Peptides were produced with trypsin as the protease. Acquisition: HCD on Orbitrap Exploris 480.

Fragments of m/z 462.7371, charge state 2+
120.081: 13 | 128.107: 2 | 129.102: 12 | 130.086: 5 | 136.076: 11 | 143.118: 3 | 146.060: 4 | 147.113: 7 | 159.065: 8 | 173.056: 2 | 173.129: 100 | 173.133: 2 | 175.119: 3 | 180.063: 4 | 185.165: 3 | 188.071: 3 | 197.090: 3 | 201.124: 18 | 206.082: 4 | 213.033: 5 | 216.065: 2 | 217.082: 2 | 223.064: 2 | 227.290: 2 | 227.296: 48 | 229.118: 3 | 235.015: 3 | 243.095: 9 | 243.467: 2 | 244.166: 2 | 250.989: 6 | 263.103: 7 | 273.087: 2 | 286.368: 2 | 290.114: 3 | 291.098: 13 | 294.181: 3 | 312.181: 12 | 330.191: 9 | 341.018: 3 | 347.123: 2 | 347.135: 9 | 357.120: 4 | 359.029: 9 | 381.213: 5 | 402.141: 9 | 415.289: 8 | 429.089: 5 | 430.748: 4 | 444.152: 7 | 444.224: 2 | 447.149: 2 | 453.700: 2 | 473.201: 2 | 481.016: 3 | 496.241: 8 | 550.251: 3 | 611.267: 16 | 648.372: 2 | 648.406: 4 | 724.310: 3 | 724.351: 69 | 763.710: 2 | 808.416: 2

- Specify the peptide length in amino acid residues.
  Residue count: 8.

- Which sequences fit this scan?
  - SILDDSFK	99%

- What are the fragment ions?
  147.113 [y1 +K]; 294.181 [y2 +F]; 381.213 [y3 +S]; 496.241 [y4 +D]; 611.267 [y5 +D]; 724.351 [y6 +L]; 201.124 [b2 +SI]; 129.102 [y1-H2O]; 130.086 [y1-NH3]; 173.129 [a2]; 229.118 [internal LD]; 120.081 [imm. F]

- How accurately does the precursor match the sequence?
  Taking 462.7373 as the calculated m/z, the error equals -0.4 ppm.

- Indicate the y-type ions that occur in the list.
  y1, y2, y3, y4, y5 and y6.